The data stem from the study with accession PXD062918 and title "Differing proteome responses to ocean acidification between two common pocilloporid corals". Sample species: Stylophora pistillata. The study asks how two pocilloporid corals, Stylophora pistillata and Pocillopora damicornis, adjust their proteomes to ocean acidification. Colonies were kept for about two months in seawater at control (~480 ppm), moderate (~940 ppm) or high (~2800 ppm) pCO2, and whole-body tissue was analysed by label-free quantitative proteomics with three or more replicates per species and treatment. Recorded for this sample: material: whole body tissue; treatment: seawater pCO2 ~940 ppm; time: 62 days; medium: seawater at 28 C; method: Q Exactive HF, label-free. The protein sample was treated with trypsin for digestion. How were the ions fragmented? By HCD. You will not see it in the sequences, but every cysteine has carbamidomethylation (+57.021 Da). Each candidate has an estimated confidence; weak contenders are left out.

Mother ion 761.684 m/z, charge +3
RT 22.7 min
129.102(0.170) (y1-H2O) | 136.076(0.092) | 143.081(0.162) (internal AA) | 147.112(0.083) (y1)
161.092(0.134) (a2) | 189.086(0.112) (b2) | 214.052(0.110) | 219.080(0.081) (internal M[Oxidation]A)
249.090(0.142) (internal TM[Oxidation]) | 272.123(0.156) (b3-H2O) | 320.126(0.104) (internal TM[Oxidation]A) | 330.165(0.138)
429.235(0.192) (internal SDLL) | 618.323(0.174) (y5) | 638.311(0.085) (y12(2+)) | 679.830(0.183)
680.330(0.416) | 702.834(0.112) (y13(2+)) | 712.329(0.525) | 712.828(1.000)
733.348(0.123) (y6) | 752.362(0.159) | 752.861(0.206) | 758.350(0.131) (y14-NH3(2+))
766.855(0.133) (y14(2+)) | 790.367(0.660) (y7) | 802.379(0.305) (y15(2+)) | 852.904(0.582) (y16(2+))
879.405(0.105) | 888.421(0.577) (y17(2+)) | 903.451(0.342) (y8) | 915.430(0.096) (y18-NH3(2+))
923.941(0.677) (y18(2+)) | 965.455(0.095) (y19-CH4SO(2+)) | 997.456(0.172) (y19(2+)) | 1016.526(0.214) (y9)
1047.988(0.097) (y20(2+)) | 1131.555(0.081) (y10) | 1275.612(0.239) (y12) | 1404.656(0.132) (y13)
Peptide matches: {"TSTM[Oxidation]AATAQEGSDLLGDEERGK": 0.99}
Molecular formula: C90H151N27O40S; Share of listed intensity explained: 68%; Backbone bonds with an ion: 16 of 21; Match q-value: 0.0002; Protein match: Uncharacterized protein (AWC38_SpisGene11388, A0A2B4S690); Protein's organism: Stylophora pistillata; Order not fixed by the main ion series: T1-S2, G11-S12, E18-G21